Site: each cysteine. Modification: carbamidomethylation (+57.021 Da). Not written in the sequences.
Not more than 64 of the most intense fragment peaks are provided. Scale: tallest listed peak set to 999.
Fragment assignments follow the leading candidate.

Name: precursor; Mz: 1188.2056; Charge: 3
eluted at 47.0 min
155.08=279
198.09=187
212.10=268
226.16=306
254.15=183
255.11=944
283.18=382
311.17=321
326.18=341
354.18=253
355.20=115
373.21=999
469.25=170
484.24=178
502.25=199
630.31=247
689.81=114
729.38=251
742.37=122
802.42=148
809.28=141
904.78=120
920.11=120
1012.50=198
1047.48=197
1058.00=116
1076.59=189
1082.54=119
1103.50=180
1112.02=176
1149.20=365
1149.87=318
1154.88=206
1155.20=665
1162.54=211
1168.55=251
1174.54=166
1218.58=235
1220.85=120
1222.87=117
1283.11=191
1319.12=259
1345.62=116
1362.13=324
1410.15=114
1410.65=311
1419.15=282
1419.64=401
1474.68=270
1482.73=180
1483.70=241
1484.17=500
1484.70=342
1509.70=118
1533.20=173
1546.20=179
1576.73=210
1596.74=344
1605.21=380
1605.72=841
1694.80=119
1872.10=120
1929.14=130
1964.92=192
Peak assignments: 198.09 -> b2, 254.15 -> PGV internal, 255.11 -> b3, 311.17 -> PGVG internal, 326.18 -> a4, 354.18 -> b4, 355.20 -> y3-18, 373.21 -> y3, 484.24 -> y4-18, 502.25 -> y4, 630.31 -> y5, 729.38 -> y6, 1012.50 -> y9, 1047.48 -> y18^2, 1154.88 -> y31^3, 1218.58 -> y21^2, 1283.11 -> y22^2, 1362.13 -> y24^2, 1410.15 -> y25-18^2, 1410.65 -> y25-17^2, 1419.15 -> y25^2, 1474.68 -> y26-18^2, 1482.73 -> y13, 1483.70 -> y26^2, 1576.73 -> y27^2, 1596.74 -> y28-17^2, 1605.21 -> y28^2, 1605.72 -> y28^2 isotope, 1964.92 -> y17
Proposed peptides:
#1 (carb)-GPGVGWENSAETLQEHETDANREGPEVQEPEK (firm, 99%)
Mods: carbamylation on the N-terminus
Formula: C148H224N44O59
Error: +1.9 ppm
Explained intensity: 54%
Backbone bonds with an ion: 18 of 31
From protein: Coiled-coil domain-containing protein 88B (CCDC88B, A6NC98)
Protein's organism: Homo sapiens
Neutral mass: 3561.595 Da
Order taken from the database: S9-A10, T12-Q14, H16-D19, A20-E23, G24-E26, P30-K32

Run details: The specimen is from Homo sapiens. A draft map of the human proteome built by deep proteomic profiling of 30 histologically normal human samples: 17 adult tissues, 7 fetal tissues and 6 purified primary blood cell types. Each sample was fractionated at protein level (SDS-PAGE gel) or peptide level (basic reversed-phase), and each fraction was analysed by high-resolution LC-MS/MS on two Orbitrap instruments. The protein sample was treated with trypsin for digestion. The method of fragmentation was HCD.